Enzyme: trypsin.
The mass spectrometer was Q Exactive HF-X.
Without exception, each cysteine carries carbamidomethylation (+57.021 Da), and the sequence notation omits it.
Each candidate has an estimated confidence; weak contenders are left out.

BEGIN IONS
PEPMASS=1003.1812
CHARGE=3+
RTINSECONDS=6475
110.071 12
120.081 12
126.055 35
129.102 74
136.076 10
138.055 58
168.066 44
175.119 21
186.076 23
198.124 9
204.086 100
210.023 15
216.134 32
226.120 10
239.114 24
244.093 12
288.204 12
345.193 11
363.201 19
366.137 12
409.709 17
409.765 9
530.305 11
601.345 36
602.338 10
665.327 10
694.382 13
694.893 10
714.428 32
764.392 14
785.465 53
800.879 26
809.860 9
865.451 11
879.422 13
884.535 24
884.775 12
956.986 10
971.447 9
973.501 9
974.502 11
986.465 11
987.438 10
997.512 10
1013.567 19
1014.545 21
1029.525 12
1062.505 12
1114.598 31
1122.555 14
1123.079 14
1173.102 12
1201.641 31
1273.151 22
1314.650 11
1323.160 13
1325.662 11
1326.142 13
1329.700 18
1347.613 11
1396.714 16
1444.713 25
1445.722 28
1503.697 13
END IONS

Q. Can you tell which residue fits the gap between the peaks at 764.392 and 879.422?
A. Gap: 115.030 | Match: aspartate (D) | Residue mass: 115.027

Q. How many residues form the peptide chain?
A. The peptide has 27 residues.

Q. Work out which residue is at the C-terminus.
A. The residue is arginine (R).

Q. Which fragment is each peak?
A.
ion	m/z
y1 +R	175.119
y4 +QVQ	530.305
y5 +A	601.345
y6 +L	714.428
y7 +A	785.465
y8 +V	884.535
y9 +E	1013.567
y11 +ST	1201.641
y12 +Q	1329.700
y13 +D	1444.713
y18++	1014.545
y20++ +DT	1122.555
y24++	1323.160
y25++ +F	1396.714
b2 +SK	216.134
b3 +F	363.201
b6 +TSN	665.327
b7 +V	764.392
b8 +D	879.422
b19++	1062.505
y24-NH3++	1314.650
b2-H2O	198.124
b3-H2O	345.193
parent-NH3+++	997.512
F immonium	120.081
y13 13C	1445.722

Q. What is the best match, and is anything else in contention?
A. SKFTSNVDTVQDKIDQSTEVALAQVQR (prob. 0.99)

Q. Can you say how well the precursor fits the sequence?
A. The error is -1.3 ppm relative to the theoretical m/z of 1003.1825.

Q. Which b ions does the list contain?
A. b2, b3, b6, b7, b8 and b19.

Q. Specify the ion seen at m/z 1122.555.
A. For m/z 1122.555, the assignment is y20++: the last 20 residues (DTVQDKIDQSTEVALAQVQR), charge 2+.

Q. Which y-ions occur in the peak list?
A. y1, y4, y5, y6, y7, y8, y9, y11, y12, y13, y18, y20, y24 and y25.